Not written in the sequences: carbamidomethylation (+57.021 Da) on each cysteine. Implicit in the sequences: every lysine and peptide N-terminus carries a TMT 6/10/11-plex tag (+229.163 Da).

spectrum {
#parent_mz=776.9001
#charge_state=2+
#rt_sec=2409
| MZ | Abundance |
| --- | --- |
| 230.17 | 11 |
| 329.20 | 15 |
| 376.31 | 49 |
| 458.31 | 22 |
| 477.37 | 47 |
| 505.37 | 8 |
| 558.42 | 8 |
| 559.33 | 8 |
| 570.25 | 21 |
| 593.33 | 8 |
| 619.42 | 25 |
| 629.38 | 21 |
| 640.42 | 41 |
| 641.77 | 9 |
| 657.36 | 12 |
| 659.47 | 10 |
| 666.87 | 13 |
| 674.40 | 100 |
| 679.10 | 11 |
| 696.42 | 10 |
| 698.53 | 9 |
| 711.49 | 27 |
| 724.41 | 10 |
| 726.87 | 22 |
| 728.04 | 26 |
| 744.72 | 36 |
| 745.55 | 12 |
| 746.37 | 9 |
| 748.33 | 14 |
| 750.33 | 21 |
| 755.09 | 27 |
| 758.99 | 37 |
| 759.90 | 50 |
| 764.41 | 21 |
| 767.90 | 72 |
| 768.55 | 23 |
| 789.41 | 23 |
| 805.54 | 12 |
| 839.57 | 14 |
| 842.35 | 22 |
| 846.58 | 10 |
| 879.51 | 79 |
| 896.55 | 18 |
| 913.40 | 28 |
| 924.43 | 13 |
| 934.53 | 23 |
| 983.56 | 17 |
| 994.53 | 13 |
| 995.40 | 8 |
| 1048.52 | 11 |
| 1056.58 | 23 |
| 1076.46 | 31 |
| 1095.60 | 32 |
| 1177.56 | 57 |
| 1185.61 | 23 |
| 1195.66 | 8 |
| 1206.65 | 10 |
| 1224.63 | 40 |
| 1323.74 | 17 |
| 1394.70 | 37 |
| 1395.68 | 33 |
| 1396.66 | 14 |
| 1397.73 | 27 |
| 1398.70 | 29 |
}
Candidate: VETDMENEK (confidence 0.99)
Formula: C59[13C]8H111N13[15N]2O24S
Calculated mass: 1551.7856 Da
Explained intensity: 39%
Cleavages seen: 8 of 8
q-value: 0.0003
Protein match: Glutamate-rich protein 5 (ERICH5, Q6P6B1)
Residues: 344-352
Protein's organism: Homo sapiens
Measured neutral mass: 1551.786 Da
Stretches of unproven order: none
Peaks accounted for: 376.31 y1, 505.37 y2, 619.42 y3, 748.33 y4, 879.51 y5, 994.53 y6, 1095.60 y7, 1224.63 y8, 329.20 b1, 458.31 b2, 559.33 b3, 674.40 b4, 805.54 b5, 934.53 b6, 1048.52 b7, 1177.56 b8, 1206.65 y8-H2O, 767.90 p-H2O^2+, 995.40 y6 isotope

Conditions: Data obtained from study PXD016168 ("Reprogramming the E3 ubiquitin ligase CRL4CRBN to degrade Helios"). The sample was taken from Homo sapiens. The sample: run type: fraction series; strain: Jurkat; material: cells; health: T-cell acute lymphoblastic leukemia cell line; time: 4 hours; tmt channels: vehicle (DMSO) x3, ALV1 1 µM, ALV2 1 µM; fraction: 23. Protein cleavage by trypsin. Acquisition: CID on Orbitrap Fusion Lumos. The fragment scans are low resolution (about ±0.5 m/z).